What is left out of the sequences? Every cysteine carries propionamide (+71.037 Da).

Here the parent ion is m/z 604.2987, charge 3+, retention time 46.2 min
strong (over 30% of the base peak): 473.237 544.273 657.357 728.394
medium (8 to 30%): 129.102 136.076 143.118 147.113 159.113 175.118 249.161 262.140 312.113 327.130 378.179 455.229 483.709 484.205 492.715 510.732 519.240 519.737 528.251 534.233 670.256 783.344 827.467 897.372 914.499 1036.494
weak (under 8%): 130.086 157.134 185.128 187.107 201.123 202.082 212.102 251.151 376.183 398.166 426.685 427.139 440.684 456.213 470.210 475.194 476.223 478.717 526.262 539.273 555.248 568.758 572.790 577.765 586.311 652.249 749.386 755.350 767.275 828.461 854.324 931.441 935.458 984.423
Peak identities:
147.113	y1 +K
262.140	y2 +D
376.183	y3 +N
473.237	y4 +P
544.273	y5 +A
657.357	y6 +I
728.394	y7 +A
827.467	y8 +V
914.499	y9 +S
312.113	b2 +CH
427.139	b3 +D
670.256	b5 +KD
783.344	b6 +I
984.423	b8 +NS
492.715	b8++
577.765	b10++ +VA
129.102	y1-H2O
130.086	y1-NH3
455.229	y4-H2O
456.213	y4-NH3
526.262	y5-H2O
652.249	b5-H2O
440.684	b7-NH3++
483.709	b8-H2O++
484.205	b8-NH3++
568.758	b10-H2O++
755.350	a6
157.134	int(AI-CO)
159.113	int(SV-CO)
185.128	int(AI)
187.107	int(SV)
202.082	int(NS)
212.102	int(PN)
327.130	int(PND)
398.166	int(APND)
Top hit: CHDKDINSVAIAPNDK (confident)
Theoretical neutral mass: 1809.8679 Da; Precursor error: +3.5 ppm; Matched intensity: 68%; Bonds covered: 13 of 15; Protein match: Transducin beta-like protein 3 (TBL3, Q12788); Species: Homo sapiens; Order not fixed by the main ion series: C1-H2, K4-D5

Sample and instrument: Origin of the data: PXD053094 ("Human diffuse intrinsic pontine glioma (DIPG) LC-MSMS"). Sample origin: Homo sapiens. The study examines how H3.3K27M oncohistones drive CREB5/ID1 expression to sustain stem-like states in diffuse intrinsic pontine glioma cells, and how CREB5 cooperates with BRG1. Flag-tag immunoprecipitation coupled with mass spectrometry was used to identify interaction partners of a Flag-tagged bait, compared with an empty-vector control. Recorded for this sample: material: anti-Flag immunoprecipitate from whole-cell lysate; extract: Flag affinity pull-down, SDS-PAGE gel bands. enzyme=trypsin. MS2 spectra: HCD, acquired on Q Exactive HF.